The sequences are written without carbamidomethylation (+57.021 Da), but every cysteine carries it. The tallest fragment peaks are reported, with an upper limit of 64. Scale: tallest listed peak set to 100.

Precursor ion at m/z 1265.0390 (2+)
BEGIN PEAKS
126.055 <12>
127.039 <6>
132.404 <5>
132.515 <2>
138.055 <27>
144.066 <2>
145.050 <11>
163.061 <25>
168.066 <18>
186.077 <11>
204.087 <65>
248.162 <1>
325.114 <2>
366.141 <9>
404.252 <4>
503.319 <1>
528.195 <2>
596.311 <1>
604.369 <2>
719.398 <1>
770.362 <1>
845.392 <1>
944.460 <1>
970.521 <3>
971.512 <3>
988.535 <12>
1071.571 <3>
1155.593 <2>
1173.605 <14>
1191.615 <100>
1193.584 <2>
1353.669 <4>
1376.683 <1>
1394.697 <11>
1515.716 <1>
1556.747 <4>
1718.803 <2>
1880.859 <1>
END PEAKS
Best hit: no confident match

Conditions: The sample analysed here came from Homo sapiens. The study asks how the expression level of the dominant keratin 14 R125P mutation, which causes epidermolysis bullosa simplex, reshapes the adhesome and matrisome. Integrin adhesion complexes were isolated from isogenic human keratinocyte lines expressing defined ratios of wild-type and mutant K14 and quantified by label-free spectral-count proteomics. Experimental condition: material: integrin adhesion complexes from keratinocytes; time: 72 h culture; extract: DTBP-crosslinked integrin adhesion complex isolation, in-gel trypsin digestion. The protease used was trypsin. MS instrument: Q Exactive HF.